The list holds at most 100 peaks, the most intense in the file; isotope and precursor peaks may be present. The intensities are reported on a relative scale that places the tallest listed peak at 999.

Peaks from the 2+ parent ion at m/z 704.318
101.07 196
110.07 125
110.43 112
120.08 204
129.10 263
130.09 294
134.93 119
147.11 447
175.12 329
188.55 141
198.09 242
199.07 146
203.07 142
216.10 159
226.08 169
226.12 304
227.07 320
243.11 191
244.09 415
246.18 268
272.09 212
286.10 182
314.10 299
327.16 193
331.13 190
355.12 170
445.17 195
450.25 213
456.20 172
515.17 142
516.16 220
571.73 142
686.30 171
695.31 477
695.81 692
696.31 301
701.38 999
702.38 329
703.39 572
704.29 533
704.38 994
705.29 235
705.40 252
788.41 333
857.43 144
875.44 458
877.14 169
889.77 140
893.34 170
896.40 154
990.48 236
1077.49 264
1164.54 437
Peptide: QDSSDSSPQTEVK
Probability: 0.99
Monoisotopic mass: 1406.6161 Da | Explained intensity: 54% | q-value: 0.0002 | Precursor neutral mass: 1406.621 Da | Residues whose order the peaks leave open: Q1-D2, P8-E11
Peak identities: 101.07: a1 | 129.10: y1-H2O | 130.09: y1-NH3 | 147.11: y1 | 203.07: internal DS | 216.10: a2 | 226.08: b2-H2O | 226.12: internal PQ | 227.07: b2-NH3 | 244.09: b2 | 246.18: y2 | 314.10: b3-NH3 | 327.16: internal PQT | 331.13: b3 | 515.17: b5-H2O | 516.16: b5-NH3 | 695.31: precursor-H2O 2+ | 695.81: precursor-H2O 2+ isotope | 696.31: precursor-H2O 2+ 2nd isotope | 701.38: y6 | 788.41: y7 | 857.43: y8-H2O | 875.44: y8 | 990.48: y9 | 1164.54: y11

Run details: Proteins were cut into peptides with trypsin. Which fragmentation method? HCD.